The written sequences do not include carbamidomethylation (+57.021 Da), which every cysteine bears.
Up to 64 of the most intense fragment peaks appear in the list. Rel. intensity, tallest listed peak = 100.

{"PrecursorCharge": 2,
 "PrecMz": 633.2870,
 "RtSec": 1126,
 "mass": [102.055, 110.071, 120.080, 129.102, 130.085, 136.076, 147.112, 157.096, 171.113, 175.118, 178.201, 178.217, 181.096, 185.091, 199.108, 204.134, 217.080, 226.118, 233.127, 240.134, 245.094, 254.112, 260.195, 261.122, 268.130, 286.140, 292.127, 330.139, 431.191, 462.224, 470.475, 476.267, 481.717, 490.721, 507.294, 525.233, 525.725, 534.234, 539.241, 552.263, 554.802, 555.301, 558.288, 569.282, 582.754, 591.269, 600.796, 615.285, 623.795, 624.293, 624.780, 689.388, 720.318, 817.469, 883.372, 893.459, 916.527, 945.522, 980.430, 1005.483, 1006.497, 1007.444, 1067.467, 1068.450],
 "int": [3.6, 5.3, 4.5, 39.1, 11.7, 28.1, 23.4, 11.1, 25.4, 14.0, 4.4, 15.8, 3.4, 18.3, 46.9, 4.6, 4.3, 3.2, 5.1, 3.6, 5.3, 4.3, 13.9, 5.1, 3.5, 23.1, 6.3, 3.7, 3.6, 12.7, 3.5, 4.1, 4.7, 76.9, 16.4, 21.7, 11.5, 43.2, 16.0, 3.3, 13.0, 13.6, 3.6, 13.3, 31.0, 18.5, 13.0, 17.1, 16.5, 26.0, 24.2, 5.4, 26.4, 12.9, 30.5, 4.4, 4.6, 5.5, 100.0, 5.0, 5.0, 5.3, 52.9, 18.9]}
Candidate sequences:
1. TPSPYEETGER, 99%
Elemental formula: C53H80N14O22
Monoisotopic mass: 1264.5572 Da
Precursor mass error: +1.8 ppm
Matched intensity: 65%
Bonds covered: 8 of 10
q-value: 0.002
Order not fixed by the main ion series: T8-E10
What each peak is:
mz,ion
980.43,y8
490.72,y8^2
1067.47,y9
199.11,b2
534.23,y9^2
582.75,y10^2
883.37,y7
136.08,imm(Y)
720.32,y6
624.29,precursor-H2O^2
171.11,a2
624.78,precursor-NH3^2
286.14,b3
525.23,y9-H2O^2
591.27,y5
185.09,internal PS
175.12,y1
462.22,y4
525.73,y9-NH3^2
157.10,internal PS-CO
233.13,internal PY-CO
261.12,internal PY
481.72,y8-H2O^2
102.06,imm(E)
268.13,b3-H2O
181.10,b2-H2O

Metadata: Sample conditions: run type: standard; material: synthetic tryptic peptide pool. Measured on Orbitrap Fusion ETD (HCD). The sample consists of synthetic peptides.